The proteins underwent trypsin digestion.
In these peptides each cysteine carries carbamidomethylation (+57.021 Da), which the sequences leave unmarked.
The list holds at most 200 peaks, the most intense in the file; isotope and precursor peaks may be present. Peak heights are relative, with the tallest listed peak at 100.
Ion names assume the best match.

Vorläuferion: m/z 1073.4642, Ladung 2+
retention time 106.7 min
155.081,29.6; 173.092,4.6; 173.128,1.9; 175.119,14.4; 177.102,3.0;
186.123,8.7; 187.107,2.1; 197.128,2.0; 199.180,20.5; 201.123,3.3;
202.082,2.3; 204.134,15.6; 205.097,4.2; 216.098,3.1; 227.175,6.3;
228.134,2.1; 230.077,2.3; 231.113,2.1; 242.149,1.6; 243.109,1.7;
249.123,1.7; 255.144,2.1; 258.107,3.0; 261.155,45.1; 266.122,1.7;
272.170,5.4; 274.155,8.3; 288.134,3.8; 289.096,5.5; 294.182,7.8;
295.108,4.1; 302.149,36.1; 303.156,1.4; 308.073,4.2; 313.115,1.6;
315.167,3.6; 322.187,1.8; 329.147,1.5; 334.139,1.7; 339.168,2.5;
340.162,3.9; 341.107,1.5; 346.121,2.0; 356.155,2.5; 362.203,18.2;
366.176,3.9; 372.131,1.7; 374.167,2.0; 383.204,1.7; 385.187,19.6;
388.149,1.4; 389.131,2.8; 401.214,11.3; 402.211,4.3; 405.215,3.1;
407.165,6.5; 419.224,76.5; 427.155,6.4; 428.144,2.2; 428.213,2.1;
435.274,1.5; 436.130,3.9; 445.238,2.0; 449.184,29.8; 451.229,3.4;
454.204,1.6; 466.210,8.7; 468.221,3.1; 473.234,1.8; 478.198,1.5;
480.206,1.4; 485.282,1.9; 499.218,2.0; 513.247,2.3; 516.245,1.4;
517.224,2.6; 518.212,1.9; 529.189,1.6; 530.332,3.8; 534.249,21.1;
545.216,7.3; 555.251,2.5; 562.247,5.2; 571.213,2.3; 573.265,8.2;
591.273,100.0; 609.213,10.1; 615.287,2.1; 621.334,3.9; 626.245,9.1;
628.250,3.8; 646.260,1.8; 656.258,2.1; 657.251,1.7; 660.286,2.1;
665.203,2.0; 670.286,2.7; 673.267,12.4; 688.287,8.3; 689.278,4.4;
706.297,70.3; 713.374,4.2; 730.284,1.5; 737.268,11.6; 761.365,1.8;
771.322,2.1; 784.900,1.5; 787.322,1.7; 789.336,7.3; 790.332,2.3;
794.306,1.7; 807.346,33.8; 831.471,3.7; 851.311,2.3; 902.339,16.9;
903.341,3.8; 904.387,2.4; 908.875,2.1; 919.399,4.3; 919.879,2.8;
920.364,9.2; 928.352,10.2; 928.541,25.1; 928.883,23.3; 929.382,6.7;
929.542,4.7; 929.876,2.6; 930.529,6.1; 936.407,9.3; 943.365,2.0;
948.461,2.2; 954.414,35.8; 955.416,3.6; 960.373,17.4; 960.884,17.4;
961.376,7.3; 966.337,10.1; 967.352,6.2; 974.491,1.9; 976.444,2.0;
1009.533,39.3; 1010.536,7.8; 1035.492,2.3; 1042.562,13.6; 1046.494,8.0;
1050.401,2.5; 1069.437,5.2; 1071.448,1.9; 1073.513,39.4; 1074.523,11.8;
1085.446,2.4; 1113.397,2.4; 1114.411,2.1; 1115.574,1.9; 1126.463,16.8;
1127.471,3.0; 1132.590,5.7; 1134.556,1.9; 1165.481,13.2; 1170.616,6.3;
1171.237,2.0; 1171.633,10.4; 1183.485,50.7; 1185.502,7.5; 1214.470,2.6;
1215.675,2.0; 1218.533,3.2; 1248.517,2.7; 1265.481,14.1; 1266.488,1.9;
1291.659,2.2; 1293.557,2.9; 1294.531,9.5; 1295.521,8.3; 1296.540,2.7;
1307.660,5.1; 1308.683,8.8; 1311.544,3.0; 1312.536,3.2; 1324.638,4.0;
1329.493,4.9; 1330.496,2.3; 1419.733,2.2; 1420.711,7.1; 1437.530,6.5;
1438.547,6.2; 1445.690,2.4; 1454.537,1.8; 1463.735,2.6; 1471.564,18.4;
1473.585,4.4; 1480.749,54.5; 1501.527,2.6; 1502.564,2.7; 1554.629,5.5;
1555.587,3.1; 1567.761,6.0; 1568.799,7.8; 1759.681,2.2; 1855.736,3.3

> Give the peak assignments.
155.081 internal PG
177.102 internal GF-CO
186.123 y2-H2O
187.107 y2-NH3
199.180 a2
204.134 y2
205.097 internal GF
216.098 internal GTG
227.175 b2
230.077 internal GGD
231.113 internal FT-H2O
243.109 internal QGG
249.123 internal FT
261.155 y3
289.096 internal CQ
295.108 internal FM(+15.99)
302.149 internal PGF
303.156 internal PGF isotope
308.073 internal M(+15.99)C
362.203 y4
389.131 internal TN(+0.98)GD
401.214 y5-H2O
419.224 y5
436.130 internal M(+15.99)CQ
449.184 internal PGFM(+15.99)
516.245 y6-H2O
517.224 y6-NH3
534.249 y6
573.265 y7-H2O
591.273 y7
609.213 internal PGFM(+15.99)C
688.287 y8-H2O
689.278 y8-NH3
706.297 y8
737.268 internal PGFM(+15.99)CQ
789.336 y9-H2O
807.346 y9
936.407 y10-H2O
954.414 y10
955.416 y10 isotope
960.373 y19²⁺
1069.437 y11
1126.463 y12
1127.471 y12 isotope
1165.481 y13-H2O
1183.485 y13
1311.544 y14
1454.537 y15-NH3
1471.564 y15

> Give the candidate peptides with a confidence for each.
IIPGFM(+15.99)CQGGDFTN(+0.98)GDGTGGK - strong